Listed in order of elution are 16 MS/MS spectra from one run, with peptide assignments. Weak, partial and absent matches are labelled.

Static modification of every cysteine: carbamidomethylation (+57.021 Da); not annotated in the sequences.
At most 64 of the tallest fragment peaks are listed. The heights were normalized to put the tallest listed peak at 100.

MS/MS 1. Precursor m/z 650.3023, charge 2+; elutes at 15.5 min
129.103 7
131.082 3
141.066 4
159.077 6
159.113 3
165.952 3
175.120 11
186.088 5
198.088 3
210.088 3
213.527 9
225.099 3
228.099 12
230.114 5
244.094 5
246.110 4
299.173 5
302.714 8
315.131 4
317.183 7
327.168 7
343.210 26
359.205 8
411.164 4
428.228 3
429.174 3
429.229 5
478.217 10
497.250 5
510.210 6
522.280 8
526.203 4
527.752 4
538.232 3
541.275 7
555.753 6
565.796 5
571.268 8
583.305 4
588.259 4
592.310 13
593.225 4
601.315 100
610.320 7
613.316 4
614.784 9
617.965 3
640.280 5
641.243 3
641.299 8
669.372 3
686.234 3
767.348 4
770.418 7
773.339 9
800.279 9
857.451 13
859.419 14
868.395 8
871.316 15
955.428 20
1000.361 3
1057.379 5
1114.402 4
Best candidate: ASSVSTKES[+79.9663]PAR
Assignment confidence: firm, 99%
Theoretical neutral mass: 1298.5868 Da; Cleavages seen: 9 of 11; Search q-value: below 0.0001
What each peak is: 131.08 = a(2)+ | 141.07 = b(2)-H2O+ | 159.08 = b(2)+ | 175.12 = y(1)+ | 228.10 = b(3)-H2O+ | 246.11 = b(3)+ | 299.17 = internal STK-H2O | 317.18 = internal STK | 327.17 = b(4)-H2O+ | 343.21 = y(3)+ | 429.23 = y(8)-H3PO4++ | 478.22 = y(8)++ | 510.21 = y(4)+ | 522.28 = y(10)-H3PO4++ | 527.75 = y(9)++ | 541.28 = y(5)-H3PO4+ | 565.80 = y(11)-H3PO4++ | 571.27 = y(10)++ | 601.32 = p-H3PO4++ | 614.78 = y(11)++ | 641.30 = p-H2O++ | 669.37 = y(6)-H3PO4+ | 767.35 = y(6)+ | 770.42 = y(7)-H3PO4+ | 857.45 = y(8)-H3PO4+ | 859.42 = b(9)-H3PO4+ | 868.40 = y(7)+ | 955.43 = y(8)+

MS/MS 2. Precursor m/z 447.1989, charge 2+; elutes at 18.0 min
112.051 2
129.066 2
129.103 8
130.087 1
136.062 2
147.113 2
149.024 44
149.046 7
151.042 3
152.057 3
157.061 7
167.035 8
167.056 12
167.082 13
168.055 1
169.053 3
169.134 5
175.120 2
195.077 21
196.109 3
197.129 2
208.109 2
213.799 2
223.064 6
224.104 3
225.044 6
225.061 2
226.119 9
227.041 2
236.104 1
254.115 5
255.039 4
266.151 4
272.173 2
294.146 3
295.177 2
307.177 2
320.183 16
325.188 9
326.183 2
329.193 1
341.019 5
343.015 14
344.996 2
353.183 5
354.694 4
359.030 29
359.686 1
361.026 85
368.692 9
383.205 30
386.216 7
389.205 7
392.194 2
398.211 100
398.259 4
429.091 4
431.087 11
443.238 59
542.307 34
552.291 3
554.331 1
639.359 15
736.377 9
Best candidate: SS[+79.9663]PVGGGPR
Assignment confidence: good, 95%
Other contenders: S[+79.9663]SPVGGGPR, speculative, 5%
The fragments leave the site open.
Theoretical neutral mass: 892.3804 Da; Cleavages seen: 7 of 8
What each peak is for the leading candidate: 157.06 = b(2)-H3PO4+ | 175.12 = y(1)+ | 227.04 = a(2)+ | 254.12 = b(3)-H3PO4+ | 255.04 = b(2)+ | 272.17 = y(2)+ | 320.18 = y(7)++ | 329.19 = y(3)+ | 353.18 = b(4)-H3PO4+ | 354.69 = y(8)-H3PO4++ | 386.22 = y(4)+ | 398.21 = p-H3PO4++ | 443.24 = y(5)+ | 542.31 = y(6)+ | 639.36 = y(7)+

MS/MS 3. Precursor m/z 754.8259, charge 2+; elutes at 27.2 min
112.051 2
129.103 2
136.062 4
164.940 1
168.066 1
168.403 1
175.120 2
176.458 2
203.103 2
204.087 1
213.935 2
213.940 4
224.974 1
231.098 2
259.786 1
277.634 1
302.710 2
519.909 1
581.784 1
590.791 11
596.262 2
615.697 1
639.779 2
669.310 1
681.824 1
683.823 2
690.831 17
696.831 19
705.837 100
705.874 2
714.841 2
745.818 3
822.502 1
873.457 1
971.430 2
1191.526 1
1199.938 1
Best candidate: TESGYGSESS[+79.9663]LRR
Assignment confidence: speculative, 35%
Other contenders: TESGYGSES[+79.9663]SLRR, speculative, 30%; TESGYGS[+79.9663]ESSLRR, speculative, 20%
The fragments leave the site open.
What each peak is for the leading candidate: 175.12 = y(1)+ | 203.10 = a(2)+ | 231.10 = b(2)+ | 590.79 = y(11)-H3PO4++ | 596.26 = y(10)++ | 639.78 = y(11)++ | 705.84 = p-H3PO4++ | 745.82 = p-H2O++ | 873.46 = y(8)-H3PO4+ | 971.43 = y(8)+ | 1191.53 = y(10)+

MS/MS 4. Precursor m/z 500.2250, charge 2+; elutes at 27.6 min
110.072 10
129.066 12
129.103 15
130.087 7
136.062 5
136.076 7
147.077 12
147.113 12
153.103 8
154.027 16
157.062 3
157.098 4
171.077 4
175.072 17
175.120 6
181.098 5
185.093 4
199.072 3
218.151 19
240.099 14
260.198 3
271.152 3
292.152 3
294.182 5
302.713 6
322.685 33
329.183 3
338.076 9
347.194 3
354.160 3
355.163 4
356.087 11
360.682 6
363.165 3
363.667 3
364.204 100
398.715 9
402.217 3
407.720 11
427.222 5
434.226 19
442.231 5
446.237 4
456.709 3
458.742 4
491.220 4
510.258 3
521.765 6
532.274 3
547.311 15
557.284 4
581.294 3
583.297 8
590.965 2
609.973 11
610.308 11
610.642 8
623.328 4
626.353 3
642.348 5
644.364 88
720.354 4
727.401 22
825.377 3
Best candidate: SST[+79.9663]PLSEAK
Assignment confidence: firm, 99%
Theoretical neutral mass: 998.4322 Da; Cleavages seen: 8 of 8; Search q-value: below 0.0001
What each peak is: 129.10 = y(1)-H2O+ | 130.09 = y(1)-NH3+ | 147.08 = a(2)+ | 147.11 = y(1)+ | 157.06 = b(2)-H2O+ | 175.07 = b(2)+ | 218.15 = y(2)+ | 322.69 = y(6)++ | 329.18 = y(3)-H2O+ | 338.08 = b(3)-H2O+ | 347.19 = y(3)+ | 355.16 = b(4)-H3PO4+ | 356.09 = b(3)+ | 364.20 = y(7)-H3PO4++ | 407.72 = y(8)-H3PO4++ | 427.22 = internal PLSE | 434.23 = y(4)+ | 456.71 = y(8)++ | 491.22 = p-H2O++ | 547.31 = y(5)+ | 626.35 = y(6)-H2O+ | 644.36 = y(6)+ | 727.40 = y(7)-H3PO4+ | 825.38 = y(7)+

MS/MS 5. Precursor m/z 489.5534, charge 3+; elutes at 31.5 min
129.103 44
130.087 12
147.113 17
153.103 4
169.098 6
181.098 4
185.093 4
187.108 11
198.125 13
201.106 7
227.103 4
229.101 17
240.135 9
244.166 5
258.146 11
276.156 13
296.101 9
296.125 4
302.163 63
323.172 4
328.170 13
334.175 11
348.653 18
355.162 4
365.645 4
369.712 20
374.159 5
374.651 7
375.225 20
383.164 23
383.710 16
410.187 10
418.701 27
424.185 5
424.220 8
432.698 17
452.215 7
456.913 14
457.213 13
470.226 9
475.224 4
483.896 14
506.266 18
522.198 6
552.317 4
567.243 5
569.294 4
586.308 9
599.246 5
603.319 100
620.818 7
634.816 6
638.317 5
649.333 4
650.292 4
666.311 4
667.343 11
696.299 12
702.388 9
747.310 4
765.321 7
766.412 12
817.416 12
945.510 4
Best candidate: ETPAATEAPSST[+79.9663]PK
Assignment confidence: tentative, 40%
Other contenders: ETPAATEAPS[+79.9663]STPK, speculative, 25%; ETPAATEAPSS[+79.9663]TPK, speculative, 25%; EYGCAPWPMVEK, speculative, 5%
What each peak is for the leading candidate: 129.10 = y(1)-H2O+ | 130.09 = y(1)-NH3+ | 147.11 = y(1)+ | 244.17 = y(2)+ | 348.65 = y(6)++ | 452.22 = b(5)-H2O+ | 470.23 = b(5)+ | 599.25 = y(5)+ | 696.30 = y(6)+

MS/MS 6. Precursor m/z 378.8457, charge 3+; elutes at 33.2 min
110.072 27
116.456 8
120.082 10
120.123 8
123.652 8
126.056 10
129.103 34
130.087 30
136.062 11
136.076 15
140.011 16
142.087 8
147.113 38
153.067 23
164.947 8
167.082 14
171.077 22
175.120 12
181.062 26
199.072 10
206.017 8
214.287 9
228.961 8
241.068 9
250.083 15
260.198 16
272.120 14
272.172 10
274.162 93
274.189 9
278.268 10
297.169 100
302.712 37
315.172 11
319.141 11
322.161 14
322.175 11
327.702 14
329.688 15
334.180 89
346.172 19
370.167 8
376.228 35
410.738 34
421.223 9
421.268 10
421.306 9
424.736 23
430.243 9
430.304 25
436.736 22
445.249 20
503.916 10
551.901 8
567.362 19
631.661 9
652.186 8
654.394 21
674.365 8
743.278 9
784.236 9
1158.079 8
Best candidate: ESS[+79.9663]PSHGLLK
Assignment confidence: good, 95%
Theoretical neutral mass: 1133.5118 Da; Cleavages seen: 6 of 9
What each peak is: 110.07 = H immonium | 129.10 = y(1)-H2O+ | 130.09 = y(1)-NH3+ | 147.11 = y(1)+ | 199.07 = b(2)-H2O+ | 260.20 = y(2)+ | 327.70 = y(6)++ | 376.23 = y(7)++ | 410.74 = y(8)-H3PO4++ | 430.30 = y(4)+ | 567.36 = y(5)+ | 654.39 = y(6)+

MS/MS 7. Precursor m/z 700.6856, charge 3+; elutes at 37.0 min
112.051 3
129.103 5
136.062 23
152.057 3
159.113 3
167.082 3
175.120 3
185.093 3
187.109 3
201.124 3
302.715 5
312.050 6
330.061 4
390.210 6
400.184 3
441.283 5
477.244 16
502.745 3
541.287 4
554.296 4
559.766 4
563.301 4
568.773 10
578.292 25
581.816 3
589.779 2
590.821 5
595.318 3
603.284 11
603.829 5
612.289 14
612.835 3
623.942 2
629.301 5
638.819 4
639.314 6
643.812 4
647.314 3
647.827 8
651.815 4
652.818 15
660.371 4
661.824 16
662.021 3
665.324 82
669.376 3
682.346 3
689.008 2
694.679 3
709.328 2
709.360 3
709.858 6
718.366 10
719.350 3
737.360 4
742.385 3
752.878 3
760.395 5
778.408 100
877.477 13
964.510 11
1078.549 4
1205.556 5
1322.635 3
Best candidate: KKTT[+79.9663]PTPSTNSVLSTSTNR
Assignment confidence: fair, 65%
Other contenders: KKT[+79.9663]TPTPSTNSVLSTSTNR, speculative, 20%; KKTTPT[+79.9663]PSTNSVLSTSTNR, speculative, 15%
The fragments leave the site open.
What each peak is for the leading candidate: 129.10 = b(2)++ | 159.11 = internal SV-CO | 167.08 = internal PS-H2O | 175.12 = y(1)+ | 185.09 = internal PS | 187.11 = internal SV | 201.12 = internal LS | 390.21 = y(3)+ | 400.18 = internal PSTN | 441.28 = b(4)-H3PO4+ | 477.24 = y(4)+ | 502.75 = b(9)-H2O++ | 559.77 = b(10)-H2O++ | 563.30 = b(11)-H3PO4++ | 568.77 = b(10)++ | 578.29 = y(5)+ | 603.28 = b(11)-H2O++ | 612.29 = b(11)++ | 612.84 = b(12)-H3PO4++ | 647.31 = y(6)-H2O+ | 652.82 = b(12)-H2O++ | 661.82 = b(12)++ | 665.32 = y(6)+ | 669.38 = b(13)-H3PO4++ | 682.35 = y(13)++ | 694.68 = p-H2O+++ | 709.36 = b(13)-H2O++ | 709.86 = b(13)-NH3++ | 718.37 = b(13)++ | 719.35 = b(6)-H2O+ | 737.36 = b(6)+ | 752.88 = b(14)-H2O++ | 760.40 = y(7)-H2O+ | 778.41 = y(7)+ | 877.48 = y(8)+ | 964.51 = y(9)+ | 1078.55 = y(10)+ | 1205.56 = b(11)-H2O+ | 1322.64 = b(12)+

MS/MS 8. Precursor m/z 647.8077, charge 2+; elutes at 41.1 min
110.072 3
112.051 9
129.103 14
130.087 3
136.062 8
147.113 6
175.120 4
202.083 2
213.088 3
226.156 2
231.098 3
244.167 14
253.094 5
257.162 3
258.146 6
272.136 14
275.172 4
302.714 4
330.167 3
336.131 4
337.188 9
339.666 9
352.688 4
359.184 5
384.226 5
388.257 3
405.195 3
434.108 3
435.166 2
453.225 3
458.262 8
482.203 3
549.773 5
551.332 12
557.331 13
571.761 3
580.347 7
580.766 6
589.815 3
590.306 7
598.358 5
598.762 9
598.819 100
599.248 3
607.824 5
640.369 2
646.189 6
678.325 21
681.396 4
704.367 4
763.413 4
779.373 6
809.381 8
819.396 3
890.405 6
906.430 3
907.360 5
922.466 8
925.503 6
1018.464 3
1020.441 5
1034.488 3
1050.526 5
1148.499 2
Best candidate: RDPS[+79.9663]LEEIQK
Assignment confidence: good, 90%
Theoretical neutral mass: 1293.5966 Da; Cleavages seen: 4 of 9; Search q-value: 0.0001
What each peak is: 129.10 = y(1)-H2O+ | 130.09 = y(1)-NH3+ | 147.11 = y(1)+ | 257.16 = y(2)-H2O+ | 258.15 = y(2)-NH3+ | 272.14 = b(2)+ | 275.17 = y(2)+ | 388.26 = y(3)+ | 405.20 = b(7)-H3PO4++ | 598.82 = p-H3PO4++ | 809.38 = b(7)-H3PO4+ | 907.36 = b(7)+ | 922.47 = b(8)-H3PO4+ | 925.50 = y(8)-H3PO4+ | 1020.44 = b(8)+ | 1050.53 = b(9)-H3PO4+ | 1148.50 = b(9)+

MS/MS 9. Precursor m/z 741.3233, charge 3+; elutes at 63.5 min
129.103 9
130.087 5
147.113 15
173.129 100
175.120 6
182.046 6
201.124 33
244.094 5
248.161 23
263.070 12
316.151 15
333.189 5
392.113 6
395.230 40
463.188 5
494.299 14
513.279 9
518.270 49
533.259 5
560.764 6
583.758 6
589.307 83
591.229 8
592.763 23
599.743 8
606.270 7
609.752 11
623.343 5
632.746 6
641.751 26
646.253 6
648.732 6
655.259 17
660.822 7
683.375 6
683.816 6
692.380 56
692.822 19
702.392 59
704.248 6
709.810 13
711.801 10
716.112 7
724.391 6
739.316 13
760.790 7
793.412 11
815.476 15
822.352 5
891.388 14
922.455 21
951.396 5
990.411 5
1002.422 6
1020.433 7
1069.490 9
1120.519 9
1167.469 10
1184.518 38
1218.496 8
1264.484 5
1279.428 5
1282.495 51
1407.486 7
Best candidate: S[+79.9663]RTSVQT[+79.9663]EDDQLIAGQSAR
Assignment confidence: tentative, 40%
Other contenders: SRTS[+79.9663]VQT[+79.9663]EDDQLIAGQSAR, tentative, 40%; SRT[+79.9663]SVQT[+79.9663]EDDQLIAGQSAR, speculative, 15%
The fragments leave the site open.
What each peak is for the leading candidate: 175.12 = y(1)+ | 333.19 = y(3)+ | 513.28 = b(5)-H3PO4+ | 518.27 = y(5)+ | 589.31 = y(6)+ | 591.23 = b(10)-H3PO4++ | 655.26 = b(11)-H3PO4++ | 702.39 = y(7)+ | 704.25 = b(11)++ | 711.80 = b(12)-H3PO4++ | 739.32 = b(6)+ | 760.79 = b(12)++ | 815.48 = y(8)+ | 822.35 = b(7)-H3PO4+ | 951.40 = b(8)-H3PO4+ | 1279.43 = b(10)+ | 1407.49 = b(11)+

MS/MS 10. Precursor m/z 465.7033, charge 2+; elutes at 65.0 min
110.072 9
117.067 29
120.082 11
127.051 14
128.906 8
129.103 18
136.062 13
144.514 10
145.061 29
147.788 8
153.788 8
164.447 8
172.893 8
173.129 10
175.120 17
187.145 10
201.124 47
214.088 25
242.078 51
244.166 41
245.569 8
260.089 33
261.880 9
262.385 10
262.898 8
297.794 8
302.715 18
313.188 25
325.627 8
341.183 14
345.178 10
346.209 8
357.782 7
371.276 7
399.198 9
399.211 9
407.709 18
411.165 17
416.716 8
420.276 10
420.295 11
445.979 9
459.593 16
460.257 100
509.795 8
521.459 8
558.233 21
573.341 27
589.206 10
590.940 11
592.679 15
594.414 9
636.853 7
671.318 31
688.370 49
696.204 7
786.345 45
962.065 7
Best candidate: GSDLFS[+79.9663]PK
Assignment confidence: firm, 99%
Theoretical neutral mass: 929.3896 Da; Cleavages seen: 5 of 7; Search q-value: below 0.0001
What each peak is: 117.07 = a(2)+ | 120.08 = F immonium | 127.05 = b(2)-H2O+ | 129.10 = y(1)-H2O+ | 145.06 = b(2)+ | 242.08 = b(3)-H2O+ | 244.17 = y(2)+ | 260.09 = b(3)+ | 313.19 = y(3)-H3PO4+ | 411.17 = y(3)+ | 416.72 = p-H3PO4++ | 460.26 = y(4)-H3PO4+ | 558.23 = y(4)+ | 573.34 = y(5)-H3PO4+ | 671.32 = y(5)+ | 688.37 = y(6)-H3PO4+ | 786.35 = y(6)+

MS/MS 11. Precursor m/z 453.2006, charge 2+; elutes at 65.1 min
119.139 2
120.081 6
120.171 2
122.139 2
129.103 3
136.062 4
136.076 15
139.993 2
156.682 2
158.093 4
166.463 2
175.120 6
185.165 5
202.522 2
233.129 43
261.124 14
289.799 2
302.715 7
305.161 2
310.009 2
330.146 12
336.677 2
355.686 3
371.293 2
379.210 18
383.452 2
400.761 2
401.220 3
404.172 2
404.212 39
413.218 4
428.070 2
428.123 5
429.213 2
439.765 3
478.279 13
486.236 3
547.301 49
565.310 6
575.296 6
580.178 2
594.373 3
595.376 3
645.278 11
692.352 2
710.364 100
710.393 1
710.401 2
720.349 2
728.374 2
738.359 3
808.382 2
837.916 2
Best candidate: PYS[+79.9663]VGFR
Assignment confidence: firm, 99%
Theoretical neutral mass: 904.3844 Da; Cleavages seen: 4 of 6; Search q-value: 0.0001
What each peak is: 120.08 = F immonium | 136.08 = Y immonium | 158.09 = y(1)-NH3+ | 175.12 = y(1)+ | 233.13 = a(2)+ | 261.12 = b(2)+ | 305.16 = y(2)-NH3+ | 330.15 = b(3)-H3PO4+ | 355.69 = y(6)-H3PO4++ | 379.21 = y(3)+ | 404.21 = p-H3PO4++ | 428.12 = b(3)+ | 429.21 = b(4)-H3PO4+ | 478.28 = y(4)+ | 486.24 = b(5)-H3PO4+ | 547.30 = y(5)-H3PO4+ | 645.28 = y(5)+ | 710.36 = y(6)-H3PO4+

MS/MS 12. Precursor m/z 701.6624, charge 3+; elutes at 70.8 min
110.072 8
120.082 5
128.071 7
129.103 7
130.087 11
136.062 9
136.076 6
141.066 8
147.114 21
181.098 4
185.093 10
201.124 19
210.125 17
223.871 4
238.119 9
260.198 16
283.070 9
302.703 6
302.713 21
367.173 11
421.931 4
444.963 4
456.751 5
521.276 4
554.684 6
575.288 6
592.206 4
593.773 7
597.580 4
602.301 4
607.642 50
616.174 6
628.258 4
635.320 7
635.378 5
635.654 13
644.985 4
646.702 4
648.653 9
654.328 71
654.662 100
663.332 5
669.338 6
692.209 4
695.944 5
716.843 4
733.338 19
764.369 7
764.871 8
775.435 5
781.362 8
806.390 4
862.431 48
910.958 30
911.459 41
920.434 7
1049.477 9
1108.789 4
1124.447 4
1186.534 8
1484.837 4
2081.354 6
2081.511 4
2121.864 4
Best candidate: TT[+79.9663]PPVEVLHENESGGSEIK
Assignment confidence: fair, 70%
Other contenders: T[+79.9663]TPPVEVLHENESGGSEIK, speculative, 25%
The fragments leave the site open.
What each peak is for the leading candidate: 110.07 = H immonium | 129.10 = y(1)-H2O+ | 130.09 = y(1)-NH3+ | 147.11 = y(1)+ | 185.09 = b(2)-H3PO4+ | 260.20 = y(2)+ | 283.07 = b(2)+ | 575.29 = y(16)+++ | 593.77 = y(11)++ | 607.64 = y(17)+++ | 635.38 = internal PPVEVL | 764.37 = y(14)++ | 764.87 = y(14)++ 13C | 806.39 = y(8)+ | 862.43 = y(16)++ | 910.96 = y(17)++ | 911.46 = y(17)++ 13C | 920.43 = y(9)+ | 1049.48 = y(10)+ | 1186.53 = y(11)+

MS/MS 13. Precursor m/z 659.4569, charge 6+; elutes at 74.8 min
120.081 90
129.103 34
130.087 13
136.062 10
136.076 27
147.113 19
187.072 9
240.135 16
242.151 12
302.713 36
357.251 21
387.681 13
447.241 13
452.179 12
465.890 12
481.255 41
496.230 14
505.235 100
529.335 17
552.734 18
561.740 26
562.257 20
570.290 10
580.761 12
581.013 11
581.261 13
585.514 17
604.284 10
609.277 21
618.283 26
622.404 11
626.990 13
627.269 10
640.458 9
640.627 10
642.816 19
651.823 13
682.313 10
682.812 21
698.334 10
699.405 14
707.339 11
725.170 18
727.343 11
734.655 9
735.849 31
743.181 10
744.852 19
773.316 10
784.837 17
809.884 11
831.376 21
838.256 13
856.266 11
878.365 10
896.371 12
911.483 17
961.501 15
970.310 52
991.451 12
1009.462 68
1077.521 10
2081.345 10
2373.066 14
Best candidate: EKEDAHADPEIQPMKEDDGTFGEYS[+79.9663]DAEDHKPLK
Assignment confidence: fair, 80%
Other contenders: EKEDAHADPEIQPMKEDDGTFGEY[+79.9663]SDAEDHKPLK, speculative, 10%; something unlisted, speculative, 10%
The fragments leave the site open.
What each peak is for the leading candidate: 120.08 = F immonium | 129.10 = y(1)-H2O+ | 130.09 = y(1)-NH3+ | 136.08 = Y immonium | 147.11 = y(1)+ | 240.14 = b(2)-H2O+ | 357.25 = y(3)+ | 552.73 = b(10)-H2O++ | 561.74 = b(10)++ | 609.28 = b(11)-H2O++ | 618.28 = b(11)++ | 622.40 = y(5)+ | 642.82 = y(11)-H3PO4++ | 682.31 = b(12)++ | 707.34 = y(12)-H3PO4++ | 735.85 = y(13)-H3PO4++ | 784.84 = y(13)++ | 878.37 = b(8)-H2O+ | 896.37 = b(8)+

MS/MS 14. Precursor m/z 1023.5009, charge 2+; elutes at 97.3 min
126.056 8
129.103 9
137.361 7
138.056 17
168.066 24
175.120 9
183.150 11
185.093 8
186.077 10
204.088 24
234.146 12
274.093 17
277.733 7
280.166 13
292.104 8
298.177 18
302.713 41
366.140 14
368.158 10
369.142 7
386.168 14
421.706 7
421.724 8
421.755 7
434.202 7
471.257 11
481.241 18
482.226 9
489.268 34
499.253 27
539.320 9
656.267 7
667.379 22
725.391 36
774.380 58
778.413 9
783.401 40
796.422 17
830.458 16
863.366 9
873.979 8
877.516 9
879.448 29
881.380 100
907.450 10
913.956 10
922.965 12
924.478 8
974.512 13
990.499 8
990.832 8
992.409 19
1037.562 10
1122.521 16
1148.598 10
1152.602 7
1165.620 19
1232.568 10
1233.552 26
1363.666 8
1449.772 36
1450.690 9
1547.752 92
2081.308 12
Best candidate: SNSPLPSIQLQPQS[+79.9663]PSASK
Assignment confidence: firm, 98%
Theoretical neutral mass: 2044.9831 Da; Cleavages seen: 13 of 18; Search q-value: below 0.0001
What each peak is: 129.10 = y(1)-H2O+ | 185.09 = internal SP | 234.15 = y(2)+ | 280.17 = internal SPL-H2O | 298.18 = internal SPL | 368.16 = b(4)-H2O+ | 369.14 = b(4)-NH3+ | 386.17 = b(4)+ | 471.26 = y(5)-H2O+ | 481.24 = b(5)-H2O+ | 482.23 = b(5)-NH3+ | 489.27 = y(5)+ | 499.25 = b(5)+ | 539.32 = internal PSIQL | 656.27 = y(6)+ | 667.38 = internal PSIQLQ | 725.39 = y(14)-H3PO4++ | 774.38 = y(14)++ | 778.41 = b(8)-H2O+ | 783.40 = y(8)-H3PO4+ | 796.42 = b(8)+ | 830.46 = y(16)-H3PO4++ | 863.37 = y(8)-H2O+ | 873.98 = y(17)-H3PO4++ | 879.45 = y(16)++ | 881.38 = y(8)+ | 907.45 = b(9)-NH3+ | 913.96 = y(17)-H2O++ | 922.97 = y(17)++ | 924.48 = b(9)+ | 974.51 = p-H3PO4++ | 992.41 = y(9)-NH3+ | 1037.56 = b(10)+ | 1122.52 = y(10)+ | 1148.60 = b(11)-NH3+ | 1152.60 = y(11)-H3PO4+ | 1165.62 = b(11)+ | 1232.57 = y(11)-H2O+ | 1233.55 = y(11)-NH3+ | 1363.67 = y(12)+ | 1449.77 = y(14)-H3PO4+ | 1450.69 = y(13)+ | 1547.75 = y(14)+

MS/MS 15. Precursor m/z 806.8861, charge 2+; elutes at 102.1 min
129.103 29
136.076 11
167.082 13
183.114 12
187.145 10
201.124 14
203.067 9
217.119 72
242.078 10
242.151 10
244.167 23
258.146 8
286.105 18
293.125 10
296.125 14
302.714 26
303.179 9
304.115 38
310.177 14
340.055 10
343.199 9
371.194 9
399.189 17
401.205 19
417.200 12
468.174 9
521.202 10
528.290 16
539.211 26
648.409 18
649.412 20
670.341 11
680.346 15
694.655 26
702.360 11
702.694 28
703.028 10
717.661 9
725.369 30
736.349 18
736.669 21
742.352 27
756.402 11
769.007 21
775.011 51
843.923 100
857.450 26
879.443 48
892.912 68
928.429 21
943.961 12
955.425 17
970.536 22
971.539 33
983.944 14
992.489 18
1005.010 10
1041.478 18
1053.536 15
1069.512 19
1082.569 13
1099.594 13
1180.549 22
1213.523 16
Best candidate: SDTLQITDLGVS[+79.9663]GAR
Assignment confidence: firm, 98%
Theoretical neutral mass: 1611.7505 Da; Cleavages seen: 5 of 14; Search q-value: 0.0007
What each peak is: 203.07 = b(2)+ | 286.11 = b(3)-H2O+ | 303.18 = y(3)+ | 304.12 = b(3)+ | 399.19 = b(4)-H2O+ | 417.20 = b(4)+ | 528.29 = y(6)-H3PO4+ | 756.40 = y(8)-H3PO4+ | 857.45 = y(9)-H3PO4+ | 955.43 = y(9)+ | 970.54 = y(10)-H3PO4+

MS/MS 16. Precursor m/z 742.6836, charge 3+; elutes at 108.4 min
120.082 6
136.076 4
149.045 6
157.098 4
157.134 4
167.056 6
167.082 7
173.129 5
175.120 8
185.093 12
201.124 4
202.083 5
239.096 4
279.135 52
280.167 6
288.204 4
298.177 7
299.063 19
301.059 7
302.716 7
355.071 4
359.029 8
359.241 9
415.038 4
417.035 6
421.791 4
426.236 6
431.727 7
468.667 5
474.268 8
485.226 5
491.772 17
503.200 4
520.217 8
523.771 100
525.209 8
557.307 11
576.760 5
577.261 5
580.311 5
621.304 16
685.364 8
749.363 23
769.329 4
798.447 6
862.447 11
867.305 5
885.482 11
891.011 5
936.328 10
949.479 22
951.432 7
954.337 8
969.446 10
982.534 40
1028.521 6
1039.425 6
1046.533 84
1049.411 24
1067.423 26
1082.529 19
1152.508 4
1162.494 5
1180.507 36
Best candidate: SNS[+79.9663]PTHYSLLPSLQM[+15.9949]DALR
Assignment confidence: fair, 80%
Other contenders: SNSPT[+79.9663]HYSLLPSLQM[+15.9949]DALR, speculative, 15%
The fragments leave the site open.
What each peak is for the leading candidate: 136.08 = Y immonium | 157.10 = internal PS-CO | 167.08 = internal PS-H2O | 173.13 = internal SL-CO | 175.12 = y(1)+ | 185.09 = internal PS | 201.12 = internal SL | 202.08 = b(2)+ | 280.17 = internal LPS-H2O | 288.20 = y(2)+ | 298.18 = internal LPS | 359.24 = y(3)+ | 426.24 = internal PSLQ | 431.73 = y(7)++ | 468.67 = b(8)-H2O++ | 474.27 = y(4)+ | 485.23 = b(9)-H3PO4++ | 491.77 = y(9)-CH4SO++ | 523.77 = y(9)++ | 525.21 = b(9)-H2O++ | 557.31 = y(5)-CH4SO+ | 580.31 = y(10)++ | 621.30 = y(5)+ | 685.36 = y(6)-CH4SO+ | 749.36 = y(6)+ | 769.33 = b(7)-H3PO4+ | 798.45 = y(7)-CH4SO+ | 862.45 = y(7)+ | 867.31 = b(7)+ | 885.48 = y(8)-CH4SO+ | 936.33 = b(8)-H2O+ | 949.48 = y(8)+ | 954.34 = b(8)+ | 969.45 = b(9)-H3PO4+ | 982.53 = y(9)-CH4SO+ | 1028.52 = y(9)-H2O+ | 1039.43 = a(9)+ | 1046.53 = y(9)+ | 1049.41 = b(9)-H2O+ | 1067.42 = b(9)+ | 1082.53 = b(10)-H3PO4+ | 1152.51 = a(10)+ | 1162.49 = b(10)-H2O+ | 1180.51 = b(10)+

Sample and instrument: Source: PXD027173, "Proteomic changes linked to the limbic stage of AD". Organism(s): Homo sapiens. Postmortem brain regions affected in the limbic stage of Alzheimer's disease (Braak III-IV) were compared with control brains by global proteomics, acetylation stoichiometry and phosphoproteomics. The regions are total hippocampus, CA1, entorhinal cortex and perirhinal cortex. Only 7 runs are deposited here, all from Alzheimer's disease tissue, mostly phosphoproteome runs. Sample conditions: material: brain tissue, perirhinal cortex; clinical group: Alzheimer's disease (Braak stage III-IV); extract: Fe(III)-IMAC phosphopeptide enrichment. The digestion used trypsin. Acquisition: HCD on Q Exactive HF.